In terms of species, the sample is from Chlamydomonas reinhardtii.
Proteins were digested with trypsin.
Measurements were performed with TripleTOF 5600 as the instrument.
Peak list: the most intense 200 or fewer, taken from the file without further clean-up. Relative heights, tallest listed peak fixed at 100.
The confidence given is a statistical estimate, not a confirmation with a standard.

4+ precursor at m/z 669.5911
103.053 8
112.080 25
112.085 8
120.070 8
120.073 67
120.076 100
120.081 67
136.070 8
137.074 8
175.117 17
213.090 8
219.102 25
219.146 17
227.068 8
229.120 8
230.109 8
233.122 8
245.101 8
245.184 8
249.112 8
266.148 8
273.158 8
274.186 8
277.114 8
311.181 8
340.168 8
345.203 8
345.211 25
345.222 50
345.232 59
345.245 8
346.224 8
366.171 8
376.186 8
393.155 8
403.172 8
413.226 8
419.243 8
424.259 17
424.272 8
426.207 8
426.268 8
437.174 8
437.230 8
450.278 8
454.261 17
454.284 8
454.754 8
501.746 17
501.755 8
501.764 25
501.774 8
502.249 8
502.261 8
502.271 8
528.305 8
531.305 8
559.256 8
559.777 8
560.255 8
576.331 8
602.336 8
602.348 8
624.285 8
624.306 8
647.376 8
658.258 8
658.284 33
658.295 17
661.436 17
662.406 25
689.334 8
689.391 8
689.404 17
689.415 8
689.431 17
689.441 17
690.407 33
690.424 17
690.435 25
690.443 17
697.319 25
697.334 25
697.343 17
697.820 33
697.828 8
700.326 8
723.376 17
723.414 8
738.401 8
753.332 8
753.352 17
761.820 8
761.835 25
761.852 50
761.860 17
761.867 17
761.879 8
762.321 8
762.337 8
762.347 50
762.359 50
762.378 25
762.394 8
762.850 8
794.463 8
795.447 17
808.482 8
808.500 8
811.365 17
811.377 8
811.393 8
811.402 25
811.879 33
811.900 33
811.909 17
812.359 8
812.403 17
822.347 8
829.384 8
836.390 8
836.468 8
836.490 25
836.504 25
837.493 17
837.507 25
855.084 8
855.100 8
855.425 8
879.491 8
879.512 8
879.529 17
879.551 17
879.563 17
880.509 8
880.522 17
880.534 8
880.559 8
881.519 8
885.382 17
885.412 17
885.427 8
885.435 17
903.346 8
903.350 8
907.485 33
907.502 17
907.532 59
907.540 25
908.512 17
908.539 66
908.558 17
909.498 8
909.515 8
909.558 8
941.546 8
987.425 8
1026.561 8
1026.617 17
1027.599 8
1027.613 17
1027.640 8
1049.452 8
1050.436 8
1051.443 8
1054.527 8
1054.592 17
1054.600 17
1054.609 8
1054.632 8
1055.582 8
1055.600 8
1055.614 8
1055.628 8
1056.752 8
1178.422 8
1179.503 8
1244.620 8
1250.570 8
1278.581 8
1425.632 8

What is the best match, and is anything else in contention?
IGPRPPAFAFVEFEDERDAADAVR
Probability correct: 99%
Also possible: none found

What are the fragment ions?
120.081 Imm-F | 175.117 y1 | 266.148 y5^2 | 274.186 y2 | 345.211 b7^2 | 345.222 y3 | 346.224 y3+i | 424.272 b4 | 437.230 y8^2 | 454.261 b9^2 | 501.755 y9^2 | 559.256 y10^2 | 602.336 y6 | 689.404 b7 | 697.319 y12^2 | 697.820 y12^2+i | 700.326 y7-NH3 | 753.332 y13-NH3^2 | 761.835 y13^2 | 808.482 a8 | 811.365 y14^2 | 836.490 b8 | 837.493 b8+i | 907.502 b9 | 908.512 b9+i | 1054.592 b10 | 1244.620 y22-NH3^2

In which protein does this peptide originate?
RRM domain-containing protein (CHLRE_01g026450v5, A8HQ72), residues 37 to 60.

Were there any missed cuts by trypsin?
1 missed, following R17.

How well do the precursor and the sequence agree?
From the calculated m/z, 669.5858, an error of +8.0 ppm follows.